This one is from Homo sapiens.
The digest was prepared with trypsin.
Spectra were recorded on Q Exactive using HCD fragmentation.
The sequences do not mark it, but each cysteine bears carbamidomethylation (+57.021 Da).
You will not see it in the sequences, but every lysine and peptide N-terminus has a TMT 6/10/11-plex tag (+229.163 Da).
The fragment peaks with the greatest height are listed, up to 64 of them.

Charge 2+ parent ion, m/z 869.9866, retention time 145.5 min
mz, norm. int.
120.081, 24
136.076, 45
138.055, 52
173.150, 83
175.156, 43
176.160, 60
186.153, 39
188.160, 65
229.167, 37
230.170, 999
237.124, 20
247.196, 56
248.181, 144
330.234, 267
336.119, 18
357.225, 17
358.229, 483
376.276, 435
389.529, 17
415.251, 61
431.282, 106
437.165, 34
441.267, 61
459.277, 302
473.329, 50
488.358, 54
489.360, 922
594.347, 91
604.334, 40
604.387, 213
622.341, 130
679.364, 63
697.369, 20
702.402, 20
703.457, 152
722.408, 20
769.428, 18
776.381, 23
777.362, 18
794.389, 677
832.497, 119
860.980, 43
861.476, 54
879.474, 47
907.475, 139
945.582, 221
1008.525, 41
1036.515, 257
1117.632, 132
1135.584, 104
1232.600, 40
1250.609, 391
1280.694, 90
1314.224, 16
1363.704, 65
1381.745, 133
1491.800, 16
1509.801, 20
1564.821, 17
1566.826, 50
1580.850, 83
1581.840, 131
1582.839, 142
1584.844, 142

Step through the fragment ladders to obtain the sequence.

Since the precursor at m/z 869.9866 has charge 2+, its neutral mass is 1737.959 Da.

y series, C-terminal end first, starting from the mass of water plus a proton (19.018):
y1 376.276: +357.258 = K(+229.16)
y2 489.360: +113.084 = L/I
y3 604.387: +115.027 = D
y4 703.457: +99.070 = V
y5 832.497: +129.040 = E
y6 945.582: +113.085 = L/I
y8 1117.632: +172.050 = a gap, perhaps D + G
y9 1280.694: +163.062 = Y
y10 1381.745: +101.051 = T
What is left from the last y ion to MH+: 357.22 = Q with the terminal +229.16

Beginning at a proton (1.007), read the b ions from the N-terminus:
b1 358.229: +357.222 = Q with the terminal +229.16
b2 459.277: +101.048 = T
b3 622.341: +163.064 = Y
b4 679.364: +57.023 = G
b5 794.389: +115.025 = D
b6 907.475: +113.086 = L/I
b7 1036.515: +129.040 = E
b8 1135.584: +99.069 = V
b9 1250.609: +115.025 = D
b10 1363.704: +113.095 = L/I
Mass difference, last b ion to MH+ minus H2O: 357.25 = K(+229.16)

Calculated mass 1737.955 Da; matched peptide QTYGDIEVDLK. Caveat: nothing in these steps tells L from I.

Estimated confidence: 0.99
Explained peaks: imm Y (136.076), cleaved tag (230.170), a1 (330.234), int YGD (336.119), b1 (358.229), y1 (376.276), a2 (431.282), int TYGD (437.165), b2-H2O (441.267), b2 (459.277), y2 (489.360), a3 (594.347), b3-H2O (604.334), y3 (604.387), b3 (622.341), b4 (679.364), y4 (703.457), b5-H2O (776.381), b5-NH3 (777.362), b5 (794.389), y5 (832.497), p-H2O^2+ (860.980), p-NH3^2+ (861.476), a6 (879.474), b6 (907.475), y6 (945.582), a7 (1008.525), b7 (1036.515), y8 (1117.632), b8 (1135.584), b9-H2O (1232.600), b9 (1250.609), y9 (1280.694), b10 (1363.704), y10 (1381.745)